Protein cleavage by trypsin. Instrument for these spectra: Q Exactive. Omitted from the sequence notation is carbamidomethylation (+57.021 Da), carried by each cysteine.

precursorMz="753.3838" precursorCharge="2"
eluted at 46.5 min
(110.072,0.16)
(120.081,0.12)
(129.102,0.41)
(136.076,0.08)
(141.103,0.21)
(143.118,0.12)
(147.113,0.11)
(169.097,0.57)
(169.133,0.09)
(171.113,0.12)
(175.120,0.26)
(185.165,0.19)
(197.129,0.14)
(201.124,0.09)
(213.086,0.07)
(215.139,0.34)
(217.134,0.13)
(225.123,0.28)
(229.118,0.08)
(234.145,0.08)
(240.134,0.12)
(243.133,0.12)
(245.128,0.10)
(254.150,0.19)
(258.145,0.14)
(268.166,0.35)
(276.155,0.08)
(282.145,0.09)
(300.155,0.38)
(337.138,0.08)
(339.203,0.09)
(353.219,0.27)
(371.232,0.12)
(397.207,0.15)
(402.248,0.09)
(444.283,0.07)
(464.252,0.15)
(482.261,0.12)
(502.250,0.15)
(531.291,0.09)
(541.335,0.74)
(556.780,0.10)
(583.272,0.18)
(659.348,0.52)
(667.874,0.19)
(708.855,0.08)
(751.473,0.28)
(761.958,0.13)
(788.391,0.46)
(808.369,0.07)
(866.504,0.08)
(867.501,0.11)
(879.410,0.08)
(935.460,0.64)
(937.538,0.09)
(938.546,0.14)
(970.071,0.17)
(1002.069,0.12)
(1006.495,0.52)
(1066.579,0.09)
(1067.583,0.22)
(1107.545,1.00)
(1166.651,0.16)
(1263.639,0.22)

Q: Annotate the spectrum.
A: 175.120 = y(1) +R, 402.248 = y(3) +VQ, 531.291 = y(4) +E, 659.348 = y(6) +GA, 788.391 = y(7) +E, 935.460 = y(8) +F, 1006.495 = y(9) +A, 1107.545 = y(10) +T, 1263.639 = y(12) +GV, 243.133 = b(2) +EL, 300.155 = b(3) +G, 225.123 = b(2)-H2O, 282.145 = b(3)-H2O, 482.261 = b(5)-H2O, 215.139 = a(2), 201.124 = int. VT, 229.118 = int. EV, 240.134 = int. GVT-H2O, 258.145 = int. GVT, 371.232 = int. LGVT, 120.081 = imm(F)

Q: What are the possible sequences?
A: ELGVTAFEGAEVQR
How sure: 0.99
Runners-up: nothing close
Further peaks fit a co-eluting peptide: VAPAVEADPLPPLSK (2+), giving 147.113 = y(1), 171.113 = b(2), 234.145 = y(2), 268.166 = b(3), 339.203 = b(4), 444.283 = y(4), 541.335 = y(5), 751.473 = y(7), 866.504 = y(8), 937.538 = y(9), 1066.579 = y(10)